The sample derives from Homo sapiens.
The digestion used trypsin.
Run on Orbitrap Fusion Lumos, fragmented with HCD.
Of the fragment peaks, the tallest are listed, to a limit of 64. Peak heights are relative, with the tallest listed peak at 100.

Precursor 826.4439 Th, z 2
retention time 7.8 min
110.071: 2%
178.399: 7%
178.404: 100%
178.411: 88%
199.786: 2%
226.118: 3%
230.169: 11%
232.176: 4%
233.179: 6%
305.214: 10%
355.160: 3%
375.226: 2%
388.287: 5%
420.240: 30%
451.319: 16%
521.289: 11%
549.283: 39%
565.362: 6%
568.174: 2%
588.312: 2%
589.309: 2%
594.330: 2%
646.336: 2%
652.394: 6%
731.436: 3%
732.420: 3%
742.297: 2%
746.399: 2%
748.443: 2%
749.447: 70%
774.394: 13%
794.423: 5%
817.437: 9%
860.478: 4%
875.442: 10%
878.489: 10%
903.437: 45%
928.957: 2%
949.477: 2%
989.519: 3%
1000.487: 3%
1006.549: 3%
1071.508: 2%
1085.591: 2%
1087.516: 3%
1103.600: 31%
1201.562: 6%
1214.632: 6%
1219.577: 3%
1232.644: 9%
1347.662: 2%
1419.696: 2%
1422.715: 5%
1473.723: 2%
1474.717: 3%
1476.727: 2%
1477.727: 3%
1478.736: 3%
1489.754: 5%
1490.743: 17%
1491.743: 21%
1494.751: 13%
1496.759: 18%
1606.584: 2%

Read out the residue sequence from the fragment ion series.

A precursor at m/z 826.4439 with charge 2+ means a neutral mass of 1650.873 Da.

y ladder as read from the C-terminus, with water plus a proton (19.018) as the base:
y1 451.319: +432.301 = K(+304.21)
y2 565.362: +114.043 = N
y3 652.394: +87.032 = S
y4 749.447: +97.053 = P
y5 878.489: +129.042 = E
y6 1006.549: +128.060 = Q
y7 1103.600: +97.051 = P
y8 1232.644: +129.044 = E
Taking the last y ion from MH+ leaves 419.24 = D with the terminal +304.21

b ions: N-terminus first, starting mass one proton (1.007):
b1 420.240: +419.233 = D with the terminal +304.21
b2 549.283: +129.043 = E
b3 646.336: +97.053 = P
b4 774.394: +128.058 = Q
b5 903.437: +129.043 = E
b6 1000.487: +97.050 = P
b7 1087.516: +87.029 = S
b8 1201.562: +114.046 = N
MH+ less water exceeds the last b ion by 432.31, corresponding to K(+304.21)

The spectrum matches [TMTpro]-DEPQEPSNK[TMTpro], whose calculated mass is 1650.871 Da.

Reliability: confident, 99%
Fragment assignments: 226.118: internal-PQ; 305.214: cleaved tag; 355.160: internal-EPQ; 375.226: y4^2; 420.240: b1; 451.319: y1; 521.289: a2; 549.283: b2; 565.362: y2; 646.336: b3; 652.394: y3; 731.436: y4-18; 732.420: y4-17; 746.399: a4; 749.447: y4; 774.394: b4; 817.437: p-18^2; 860.478: y5-18; 875.442: a5; 878.489: y5; 903.437: b5; 989.519: y6-17; 1000.487: b6; 1006.549: y6; 1085.591: y7-18; 1087.516: b7; 1103.600: y7; 1201.562: b8; 1214.632: y8-18; 1232.644: y8